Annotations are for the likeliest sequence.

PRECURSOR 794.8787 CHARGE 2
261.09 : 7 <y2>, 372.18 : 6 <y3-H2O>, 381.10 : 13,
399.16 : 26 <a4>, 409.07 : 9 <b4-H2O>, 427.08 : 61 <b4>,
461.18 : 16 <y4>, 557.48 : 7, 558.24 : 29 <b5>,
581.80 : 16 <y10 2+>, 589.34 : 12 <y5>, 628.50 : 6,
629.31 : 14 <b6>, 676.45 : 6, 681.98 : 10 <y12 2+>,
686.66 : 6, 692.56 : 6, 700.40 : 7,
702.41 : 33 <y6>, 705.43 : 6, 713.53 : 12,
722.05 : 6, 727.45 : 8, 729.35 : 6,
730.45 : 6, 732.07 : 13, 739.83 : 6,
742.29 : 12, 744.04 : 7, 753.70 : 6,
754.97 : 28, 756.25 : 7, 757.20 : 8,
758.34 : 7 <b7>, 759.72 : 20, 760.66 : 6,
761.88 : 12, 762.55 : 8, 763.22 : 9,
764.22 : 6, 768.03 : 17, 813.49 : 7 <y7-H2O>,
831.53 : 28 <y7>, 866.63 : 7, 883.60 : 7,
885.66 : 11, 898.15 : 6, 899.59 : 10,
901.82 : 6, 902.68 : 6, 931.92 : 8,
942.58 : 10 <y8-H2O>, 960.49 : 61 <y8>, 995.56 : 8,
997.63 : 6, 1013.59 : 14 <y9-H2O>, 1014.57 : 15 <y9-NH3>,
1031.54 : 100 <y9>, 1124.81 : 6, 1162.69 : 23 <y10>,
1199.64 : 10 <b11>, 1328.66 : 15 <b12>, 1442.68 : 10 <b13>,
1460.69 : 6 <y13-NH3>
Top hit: (-17.03)-QDSLMAEELKAENK (99%)
Modifications: cyclisation to pyroglutamate on the N-terminus
Chemical formula: C66H109N17O26S
Calculated mass: 1587.7450 Da
Share of listed intensity explained: 61%
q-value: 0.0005
Order not fixed by the main ion series: Q1-D2, S3-L4

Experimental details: The study's record names Mus musculus and Rattus norvegicus. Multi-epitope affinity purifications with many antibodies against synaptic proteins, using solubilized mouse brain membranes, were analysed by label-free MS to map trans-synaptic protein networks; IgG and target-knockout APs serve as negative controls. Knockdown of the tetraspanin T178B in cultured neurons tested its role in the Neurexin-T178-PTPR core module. Experimental condition: material: brain membrane fraction; treatment: affinity purification with anti-GBRA1; method: Orbitrap Elite, CID top10. The proteins had been digested by trypsin. Low-resolution MS/MS; allow 0.5 m/z on fragment masses.